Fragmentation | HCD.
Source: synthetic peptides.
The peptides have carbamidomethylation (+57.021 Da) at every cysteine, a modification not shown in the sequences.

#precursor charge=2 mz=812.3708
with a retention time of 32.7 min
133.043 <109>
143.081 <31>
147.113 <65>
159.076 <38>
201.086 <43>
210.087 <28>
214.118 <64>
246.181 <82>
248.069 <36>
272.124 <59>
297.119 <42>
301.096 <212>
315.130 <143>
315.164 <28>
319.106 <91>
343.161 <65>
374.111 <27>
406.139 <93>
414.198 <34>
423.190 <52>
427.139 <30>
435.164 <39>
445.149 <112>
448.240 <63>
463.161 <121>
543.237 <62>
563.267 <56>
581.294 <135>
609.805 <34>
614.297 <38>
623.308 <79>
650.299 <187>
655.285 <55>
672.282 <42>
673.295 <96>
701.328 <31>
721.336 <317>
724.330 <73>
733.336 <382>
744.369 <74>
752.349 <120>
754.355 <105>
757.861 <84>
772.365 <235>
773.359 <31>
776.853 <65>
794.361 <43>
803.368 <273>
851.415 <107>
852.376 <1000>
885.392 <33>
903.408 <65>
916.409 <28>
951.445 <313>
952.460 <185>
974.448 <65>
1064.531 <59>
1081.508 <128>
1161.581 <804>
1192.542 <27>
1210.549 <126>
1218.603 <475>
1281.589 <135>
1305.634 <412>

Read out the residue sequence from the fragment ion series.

The neutral mass of the precursor (m/z 812.3708, 2+) is 1622.727 Da.

From the C-terminus, the y series, with water plus one proton (19.018) as its origin:
y1 147.113: +128.095 = K
y2 246.181: +99.068 = V
y4 448.240: +202.059 = possibly A + M, or D + S
y5 563.267: +115.027 = D
y6 650.299: +87.032 = S
y7 721.336: +71.037 = A
y8 852.376: +131.040 = M
y9 951.445: +99.069 = V
y10 1064.531: +113.086 = L/I
y11 1161.581: +97.050 = P
y12 1218.603: +57.022 = G
y13 1305.634: +87.031 = S
Difference between MH+ and the last y ion: 318.10 = an unread stretch

b ladder, starting at 1.007 for a proton, read from the N-terminus:
b2 159.076: +158.069 = possibly A + S, or G + T
b3 319.106: +160.030 = C(+57.02)
b4 406.139: +87.033 = S
b5 463.161: +57.022 = G
b7 673.295: +210.134 = possibly L/I + P
b8 772.365: +99.070 = V
b9 903.408: +131.043 = M
b10 974.448: +71.040 = A

What the steps support is [158.069 Da]CSGPLVMASD[202.059 Da]VK; they leave the rest open. I and L are not distinguished.

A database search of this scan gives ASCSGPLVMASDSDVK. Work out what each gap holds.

Gap 158.069 -> AS (158.069)
Gap 202.059 -> SD (202.059)
Total: 1622.728 Da calculated, 1622.727 Da from the precursor.

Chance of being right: 99%
Matched peaks: 133.043 = immonium C(cam), 147.113 = y1, 159.076 = b2, 246.181 = y2, 248.069 = int. SC, 301.096 = b3-H2O, 319.106 = b3, 406.139 = b4, 435.164 = a5, 445.149 = b5-H2O, 448.240 = y4, 463.161 = b5, 563.267 = y5, 581.294 = y11 2+, 609.805 = y12 2+, 650.299 = y6, 655.285 = b7-H2O, 673.295 = b7, 721.336 = y7, 724.330 = y14-H2O 2+, 733.336 = y14 2+, 744.369 = a8, 754.355 = b8-H2O, 772.365 = b8, 776.853 = y15 2+, 803.368 = prec-H2O 2+, 852.376 = y8, 885.392 = b9-H2O, 903.408 = b9, 951.445 = y9, 974.448 = b10, 1064.531 = y10, 1161.581 = y11, 1218.603 = y12, 1305.634 = y13